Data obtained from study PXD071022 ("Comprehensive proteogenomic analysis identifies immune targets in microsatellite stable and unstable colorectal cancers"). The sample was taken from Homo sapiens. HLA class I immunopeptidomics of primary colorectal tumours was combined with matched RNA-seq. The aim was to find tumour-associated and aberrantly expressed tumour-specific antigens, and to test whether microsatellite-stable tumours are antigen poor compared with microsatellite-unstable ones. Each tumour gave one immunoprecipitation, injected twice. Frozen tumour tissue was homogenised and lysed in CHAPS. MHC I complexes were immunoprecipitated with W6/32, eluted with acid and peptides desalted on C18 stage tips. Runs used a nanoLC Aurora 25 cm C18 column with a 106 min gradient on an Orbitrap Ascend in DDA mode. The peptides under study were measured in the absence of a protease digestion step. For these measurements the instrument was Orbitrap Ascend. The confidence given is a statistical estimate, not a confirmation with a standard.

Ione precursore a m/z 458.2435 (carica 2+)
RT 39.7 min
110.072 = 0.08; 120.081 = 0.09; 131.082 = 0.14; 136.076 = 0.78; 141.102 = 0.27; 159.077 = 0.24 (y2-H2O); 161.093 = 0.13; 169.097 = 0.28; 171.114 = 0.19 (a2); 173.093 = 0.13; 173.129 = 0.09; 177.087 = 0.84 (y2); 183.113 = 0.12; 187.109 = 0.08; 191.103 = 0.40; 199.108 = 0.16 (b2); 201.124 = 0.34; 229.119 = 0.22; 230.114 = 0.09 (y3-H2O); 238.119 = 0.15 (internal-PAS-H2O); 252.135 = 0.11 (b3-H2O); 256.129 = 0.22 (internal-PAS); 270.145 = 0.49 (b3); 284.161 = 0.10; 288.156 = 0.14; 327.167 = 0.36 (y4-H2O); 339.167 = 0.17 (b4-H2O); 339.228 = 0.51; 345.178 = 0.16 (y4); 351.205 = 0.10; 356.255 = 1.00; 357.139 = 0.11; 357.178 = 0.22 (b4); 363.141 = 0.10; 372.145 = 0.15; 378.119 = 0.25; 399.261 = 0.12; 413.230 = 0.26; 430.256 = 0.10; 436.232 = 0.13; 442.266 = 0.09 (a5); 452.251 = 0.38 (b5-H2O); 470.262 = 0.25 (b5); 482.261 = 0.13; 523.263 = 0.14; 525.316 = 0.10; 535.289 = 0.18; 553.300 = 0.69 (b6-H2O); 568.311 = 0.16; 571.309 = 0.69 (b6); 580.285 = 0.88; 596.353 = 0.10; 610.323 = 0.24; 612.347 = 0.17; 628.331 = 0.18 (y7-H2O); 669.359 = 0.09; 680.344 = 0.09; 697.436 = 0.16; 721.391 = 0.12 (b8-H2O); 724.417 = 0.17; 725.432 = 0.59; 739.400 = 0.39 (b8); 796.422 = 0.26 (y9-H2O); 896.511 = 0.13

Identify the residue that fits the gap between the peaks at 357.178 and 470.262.
Delta = 113.084; match: leucine or isoleucine (L/I) (residue mass 113.084).

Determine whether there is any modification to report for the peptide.
Modifications to report: none.

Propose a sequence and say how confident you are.
TPASITPASA, probability 99%

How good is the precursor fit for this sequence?
The error is +1.7 ppm relative to the theoretical m/z of 458.2427.

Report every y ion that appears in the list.
y2 and y4.

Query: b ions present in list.
b2, b3, b4, b5, b6 and b8.

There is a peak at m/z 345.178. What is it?
Peak at m/z 345.178, assigned y4: the last 4 residues (PASA), charge 1+.